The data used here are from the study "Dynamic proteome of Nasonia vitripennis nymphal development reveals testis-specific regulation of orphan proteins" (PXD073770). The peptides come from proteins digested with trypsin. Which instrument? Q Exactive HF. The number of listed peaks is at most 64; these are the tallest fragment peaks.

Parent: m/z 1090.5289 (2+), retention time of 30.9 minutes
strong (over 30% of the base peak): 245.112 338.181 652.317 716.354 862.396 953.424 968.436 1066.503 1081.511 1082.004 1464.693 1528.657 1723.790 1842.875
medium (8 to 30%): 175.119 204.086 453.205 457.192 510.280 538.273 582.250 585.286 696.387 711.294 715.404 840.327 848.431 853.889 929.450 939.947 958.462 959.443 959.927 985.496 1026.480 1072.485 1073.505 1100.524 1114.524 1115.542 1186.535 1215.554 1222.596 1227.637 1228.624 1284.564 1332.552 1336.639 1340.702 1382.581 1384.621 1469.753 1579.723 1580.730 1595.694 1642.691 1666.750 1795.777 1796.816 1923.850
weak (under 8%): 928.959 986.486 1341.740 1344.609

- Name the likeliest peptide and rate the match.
  KKQESDQNGVIIEEEDYR
How sure: 0.99
Alternatives: none found

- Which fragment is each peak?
  175.119 is y1 | 338.181 is y2 | 453.205 is y3 | 582.250 is y4 | 711.294 is y5 | 716.354 is b6 | 840.327 is y6 | 953.424 is y7 | 958.462 is b8 | 1026.480 is y17++ | 1066.503 is y8 | 1081.511 is precursor-H2O++ | 1082.004 is precursor-NH3++ | 1222.596 is y10 | 1227.637 is b11 | 1336.639 is y11 | 1340.702 is b12 | 1464.693 is y12 | 1469.753 is b13 | 1579.723 is y13 | 1580.730 is y13 13C | 1666.750 is y14 | 1795.777 is y15 | 1842.875 is b16 | 1923.850 is y16

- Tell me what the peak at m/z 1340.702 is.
  The peak at m/z 1340.702 is the ion b12, which here means the first 12 residues (KKQESDQNGVII), charge 1+.

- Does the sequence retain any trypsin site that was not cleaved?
  Yes: after K1 and K2 (2 in all).